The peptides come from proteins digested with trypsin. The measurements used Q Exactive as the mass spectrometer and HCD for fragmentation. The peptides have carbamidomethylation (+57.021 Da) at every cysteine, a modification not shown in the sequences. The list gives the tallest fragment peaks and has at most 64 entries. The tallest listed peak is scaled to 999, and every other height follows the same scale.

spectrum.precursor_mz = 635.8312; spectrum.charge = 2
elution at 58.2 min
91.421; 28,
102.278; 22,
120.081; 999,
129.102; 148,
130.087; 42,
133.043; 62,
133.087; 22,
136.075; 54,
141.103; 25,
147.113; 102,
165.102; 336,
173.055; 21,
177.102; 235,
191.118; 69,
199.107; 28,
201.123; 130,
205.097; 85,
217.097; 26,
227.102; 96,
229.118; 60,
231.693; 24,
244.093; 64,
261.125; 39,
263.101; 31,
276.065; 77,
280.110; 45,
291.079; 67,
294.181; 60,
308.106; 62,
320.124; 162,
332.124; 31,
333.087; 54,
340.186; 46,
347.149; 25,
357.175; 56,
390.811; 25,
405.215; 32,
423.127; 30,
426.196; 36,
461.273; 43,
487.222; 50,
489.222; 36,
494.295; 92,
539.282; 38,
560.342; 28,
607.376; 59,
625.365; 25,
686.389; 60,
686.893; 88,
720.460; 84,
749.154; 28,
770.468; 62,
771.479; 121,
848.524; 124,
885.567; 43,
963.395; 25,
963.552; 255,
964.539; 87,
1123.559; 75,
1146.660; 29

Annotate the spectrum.
y1 +K	147.113
y2 +F	294.181
y4 +SL	494.295
y5 +L	607.376
y6 +L	720.460
y8 +GA	848.524
y9 +D	963.552
b2 +FC	308.106
b3 +D	423.127
y1-H2O	129.102
y1-NH3	130.087
a2	280.110
DGA internal	244.093
CDG internal	333.087
DGAL internal	357.175
LSLF internal	461.273
imm F	120.081
imm C(cam)	133.043

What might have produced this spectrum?
FCDGALLSLFK [0.99]

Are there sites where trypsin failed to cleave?
None present.